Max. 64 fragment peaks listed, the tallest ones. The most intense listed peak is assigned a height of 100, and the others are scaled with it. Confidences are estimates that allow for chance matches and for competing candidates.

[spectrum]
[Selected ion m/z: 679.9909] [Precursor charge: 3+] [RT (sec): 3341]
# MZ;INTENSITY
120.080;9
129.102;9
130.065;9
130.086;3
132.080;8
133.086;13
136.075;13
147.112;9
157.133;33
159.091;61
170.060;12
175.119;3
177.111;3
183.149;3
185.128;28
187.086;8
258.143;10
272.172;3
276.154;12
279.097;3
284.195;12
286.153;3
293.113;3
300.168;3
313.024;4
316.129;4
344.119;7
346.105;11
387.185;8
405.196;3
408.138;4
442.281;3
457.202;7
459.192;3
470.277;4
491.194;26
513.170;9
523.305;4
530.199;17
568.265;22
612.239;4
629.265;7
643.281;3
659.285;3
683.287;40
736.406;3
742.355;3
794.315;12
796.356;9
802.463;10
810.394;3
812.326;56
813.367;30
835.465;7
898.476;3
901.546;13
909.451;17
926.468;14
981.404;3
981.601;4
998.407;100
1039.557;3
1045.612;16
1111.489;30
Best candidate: AIVWNNDLLWEDYEEK selected as M+1 (90%)
PTMs: none
Monoisotopic mass: 2035.9527 Da
Share of listed intensity explained: 71%
Protein: Bridging integrator 2 (BIN2, Q9UBW5)
Position in protein: 101-116
Neutral mass: 2036.951 Da (M+1 peak)
Order not fixed by the main ion series: A1-I2, N5-L8, D12-Y13
Annotated peaks:
* 129.102 = y1-H2O
* 130.086 = y1-NH3
* 136.075 = immonium Y
* 147.112 = y1
* 157.133 = a2
* 159.091 = immonium W
* 185.128 = b2
* 258.143 = y2-H2O
* 276.154 = y2
* 279.097 = int(DY)
* 284.195 = b3
* 286.153 = int(VW)
* 293.113 = int(YE)
* 300.168 = int(LW)
* 316.129 = int(WE)
* 344.119 = int(NND)
* 387.185 = y3-H2O
* 405.196 = y3
* 408.138 = int(EDY)
* 442.281 = a4
* 457.202 = int(NNDL)
* 470.277 = b4
* 491.194 = y7-NH3++
* 530.199 = int(WNND)
* 683.287 = y5
* 794.315 = y6-H2O
* 796.356 = b7-NH3
* 812.326 = y6
* 898.476 = a8
* 909.451 = b8-NH3
* 926.468 = b8
* 998.407 = y7
* 1039.557 = b9
* 1111.489 = y8

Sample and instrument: Organism of origin: Homo sapiens. Digestion: trypsin. MS/MS fragmentation: HCD.